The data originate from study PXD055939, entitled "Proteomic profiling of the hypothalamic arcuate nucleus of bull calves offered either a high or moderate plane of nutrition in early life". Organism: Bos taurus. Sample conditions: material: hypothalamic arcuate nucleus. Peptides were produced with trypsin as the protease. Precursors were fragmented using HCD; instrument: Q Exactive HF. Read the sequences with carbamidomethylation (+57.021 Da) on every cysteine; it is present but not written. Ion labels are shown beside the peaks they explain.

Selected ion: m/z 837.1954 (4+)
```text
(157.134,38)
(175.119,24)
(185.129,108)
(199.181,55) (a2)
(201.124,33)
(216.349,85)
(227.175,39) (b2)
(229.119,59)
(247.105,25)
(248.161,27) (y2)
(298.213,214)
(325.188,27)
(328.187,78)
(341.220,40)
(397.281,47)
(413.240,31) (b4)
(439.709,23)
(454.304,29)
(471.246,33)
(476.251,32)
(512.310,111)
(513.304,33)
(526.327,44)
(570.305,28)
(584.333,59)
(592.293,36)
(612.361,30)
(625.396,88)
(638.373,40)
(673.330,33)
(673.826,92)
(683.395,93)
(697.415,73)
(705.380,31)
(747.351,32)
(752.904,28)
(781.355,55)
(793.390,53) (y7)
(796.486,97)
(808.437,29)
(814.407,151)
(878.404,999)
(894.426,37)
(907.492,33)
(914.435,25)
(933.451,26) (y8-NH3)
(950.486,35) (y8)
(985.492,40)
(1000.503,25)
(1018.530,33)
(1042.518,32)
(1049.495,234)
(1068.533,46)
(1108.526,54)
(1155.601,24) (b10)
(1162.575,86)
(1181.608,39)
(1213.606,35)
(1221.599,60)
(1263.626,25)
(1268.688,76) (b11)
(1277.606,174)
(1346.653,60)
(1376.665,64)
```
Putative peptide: LLEGEENRITIPVQTFSNLQIR[+0.9840]ETSLDTK
Confidence in the match: speculative
Neutral mass: 3344.752 Da